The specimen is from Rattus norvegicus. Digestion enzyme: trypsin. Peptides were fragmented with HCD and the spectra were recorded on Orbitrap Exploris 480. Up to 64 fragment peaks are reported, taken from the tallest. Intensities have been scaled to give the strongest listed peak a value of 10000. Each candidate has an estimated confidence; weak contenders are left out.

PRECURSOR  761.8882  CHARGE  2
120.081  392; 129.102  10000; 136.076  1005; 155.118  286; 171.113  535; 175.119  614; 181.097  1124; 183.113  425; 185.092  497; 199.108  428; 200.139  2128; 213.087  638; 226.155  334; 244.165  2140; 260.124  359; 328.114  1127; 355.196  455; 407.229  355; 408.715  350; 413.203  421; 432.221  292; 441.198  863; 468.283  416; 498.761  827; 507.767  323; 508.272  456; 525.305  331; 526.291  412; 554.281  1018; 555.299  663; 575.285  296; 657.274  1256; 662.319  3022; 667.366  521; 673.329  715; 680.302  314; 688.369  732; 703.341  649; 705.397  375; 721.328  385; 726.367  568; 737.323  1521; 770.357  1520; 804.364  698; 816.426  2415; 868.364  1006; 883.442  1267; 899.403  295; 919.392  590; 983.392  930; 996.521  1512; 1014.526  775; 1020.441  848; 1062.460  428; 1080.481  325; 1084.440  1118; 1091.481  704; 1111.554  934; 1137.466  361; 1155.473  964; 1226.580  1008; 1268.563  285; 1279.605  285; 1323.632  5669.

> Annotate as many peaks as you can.
y2 +PK at 244.165 | y3 +Y at 407.229 | y4 +T at 508.272 | y5 +C[+45.9877] at 657.274 | y6 +I at 770.357 | y7 +L at 883.442 | y8 +L at 996.521 | y9 +D at 1111.554 | y10 +D at 1226.580 | y11 +P at 1323.632 | y11(2+) at 662.319 | y12(2+) +K at 726.367 | b2 +AK at 200.139 | b11 at 1279.605 | y1-H2O at 129.102 | y2-H2O at 226.155 | b2-NH3 at 183.113 | internal PDD at 328.114 | internal PDDL at 441.198 | internal PDDLL at 554.281 | internal PDDLLI at 667.366 | immonium Y at 136.076

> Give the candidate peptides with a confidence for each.
1) AKPDDLLIC[+45.9877]TYPK, 99%

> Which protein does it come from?
Sulfotransferase 1C2A (Sult1c2a, Q9WUW9), residues 37 to 49 (other genes whose proteins hold it: 4).

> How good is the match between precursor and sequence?
The theoretical value, m/z 761.8858, yields a relative error of +3.1 ppm.